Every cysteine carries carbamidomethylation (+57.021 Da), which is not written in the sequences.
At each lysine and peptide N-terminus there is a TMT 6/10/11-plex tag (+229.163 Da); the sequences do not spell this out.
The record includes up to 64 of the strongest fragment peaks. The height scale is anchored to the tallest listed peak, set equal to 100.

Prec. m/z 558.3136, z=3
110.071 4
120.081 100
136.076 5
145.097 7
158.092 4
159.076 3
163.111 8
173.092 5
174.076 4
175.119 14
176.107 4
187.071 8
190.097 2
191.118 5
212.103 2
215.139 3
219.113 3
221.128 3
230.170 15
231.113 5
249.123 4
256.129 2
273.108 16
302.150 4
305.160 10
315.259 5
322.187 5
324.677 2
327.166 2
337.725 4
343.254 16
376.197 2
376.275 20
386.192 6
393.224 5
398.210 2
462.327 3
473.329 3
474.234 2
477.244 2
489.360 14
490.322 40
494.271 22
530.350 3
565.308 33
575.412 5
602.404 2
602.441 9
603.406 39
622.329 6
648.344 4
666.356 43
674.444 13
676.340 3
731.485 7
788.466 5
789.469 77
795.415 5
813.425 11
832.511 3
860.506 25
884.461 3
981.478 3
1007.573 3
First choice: IFIADAFTATAFR - 0.99
Mods: only the fixed ones | Calculated mass: 1671.9187 Da | Mass error: +0.1 ppm | Intensity explained: 80% | Bond coverage: 12 of 12 | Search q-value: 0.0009 | Observed mass: 1671.919 Da | Termini: one end was not made by the enzyme | Order not shown by the fragments: none
Identified fragments:
ion	m/z
imm. F	120.081
TA-CO internal	145.097
y1-NH3	158.092
AD-CO internal	159.076
TA internal	173.092
y1	175.119
AD internal	187.071
AF-CO internal	191.118
AF internal	219.113
FT-CO internal	221.128
intact tag	230.170
FT-H2O internal	231.113
FT internal	249.123
y2-NH3	305.160
a1	315.259
y2	322.187
y6-H2O^2	324.677
b1	343.254
y3-NH3	376.197
y3	393.224
y7-H2O^2	398.210
a2	462.327
y4-NH3	477.244
b2	490.322
y4	494.271
y5	565.308
a3	575.412
b3	603.406
y6-H2O	648.344
y6	666.356
b4	674.444
b5	789.469
y7-H2O	795.415
y7	813.425
a6	832.511
b6	860.506
y8	884.461
y9-H2O	981.478
b7	1007.573

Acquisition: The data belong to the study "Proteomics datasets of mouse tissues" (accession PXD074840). The sample was taken from Mus musculus. Conditions of this sample: strain: C57BL/6N; sex: male and female mixed in TMT set. Proteolysis: trypsin. The mass spectrometer used was Orbitrap Exploris 240, with HCD as the fragmentation method.